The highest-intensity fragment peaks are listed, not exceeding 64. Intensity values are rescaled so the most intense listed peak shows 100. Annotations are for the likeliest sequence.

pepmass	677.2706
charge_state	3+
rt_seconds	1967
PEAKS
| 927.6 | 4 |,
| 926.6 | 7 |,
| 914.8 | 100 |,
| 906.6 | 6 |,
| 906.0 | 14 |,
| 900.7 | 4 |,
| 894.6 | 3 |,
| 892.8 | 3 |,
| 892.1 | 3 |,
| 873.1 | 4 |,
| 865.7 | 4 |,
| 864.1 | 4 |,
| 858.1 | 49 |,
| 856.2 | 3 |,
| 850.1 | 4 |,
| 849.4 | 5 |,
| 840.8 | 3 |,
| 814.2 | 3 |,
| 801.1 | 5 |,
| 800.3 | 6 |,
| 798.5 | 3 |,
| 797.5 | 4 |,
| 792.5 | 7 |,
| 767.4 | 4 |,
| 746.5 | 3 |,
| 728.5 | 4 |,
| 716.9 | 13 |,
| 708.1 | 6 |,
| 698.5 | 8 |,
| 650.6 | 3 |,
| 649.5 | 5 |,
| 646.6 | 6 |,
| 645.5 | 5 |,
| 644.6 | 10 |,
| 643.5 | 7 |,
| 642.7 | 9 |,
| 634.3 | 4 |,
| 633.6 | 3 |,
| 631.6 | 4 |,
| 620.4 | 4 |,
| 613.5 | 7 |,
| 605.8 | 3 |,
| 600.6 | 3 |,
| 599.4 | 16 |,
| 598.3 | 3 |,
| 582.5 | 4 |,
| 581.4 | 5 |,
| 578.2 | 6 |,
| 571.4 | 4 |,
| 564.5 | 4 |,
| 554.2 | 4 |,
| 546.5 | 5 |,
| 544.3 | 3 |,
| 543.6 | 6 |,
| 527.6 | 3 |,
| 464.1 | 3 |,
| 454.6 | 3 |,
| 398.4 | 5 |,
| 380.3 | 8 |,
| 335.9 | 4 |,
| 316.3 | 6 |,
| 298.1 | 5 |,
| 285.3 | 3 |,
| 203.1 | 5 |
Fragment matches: 203.1 is y2+, 316.3 is y3+, 599.4 is y6+, 746.5 is y7+, 698.5 is b6+, 797.5 is b7+, 926.6 is b8+, 642.7 is b11++, 858.1 is b15++, 914.8 is b16++, 927.6 is b8+ iso1
Call: SHC[Carbamidomethyl]IAEVENDEM[Oxidation]PADLPS
Estimated confidence: 99%
Chemical formula: C82H128N22O34S2
Theoretical neutral mass: 2028.8405 Da
Explained intensity: 45%
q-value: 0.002
Protein: Albumin (ALB, P02768)
Position in protein: 311-328
Peptide ends: one end was not made by the enzyme

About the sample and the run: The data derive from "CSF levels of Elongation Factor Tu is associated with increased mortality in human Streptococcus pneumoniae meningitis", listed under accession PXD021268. The biological source of the sample is Homo sapiens. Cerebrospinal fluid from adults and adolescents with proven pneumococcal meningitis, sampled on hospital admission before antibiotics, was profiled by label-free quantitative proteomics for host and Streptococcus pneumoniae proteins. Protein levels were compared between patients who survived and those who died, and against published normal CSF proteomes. CSF protein normalised to 200 µg/ml, pelleted, RapiGest denaturation, DTT/iodoacetamide, trypsin digestion; nano RPLC C18 (60 or 180 min gradients) on LTQ Orbitrap Velos, positive mode, data-dependent Top20 CID. Conditions of this sample: material: cerebrospinal fluid; clinical group: pneumococcal meningitis; time: hospital admission, before antibiotics. Digestion: trypsin. Fragmentation was carried out by CID. Fragments were measured at unit resolution, so match them within 0.5 m/z.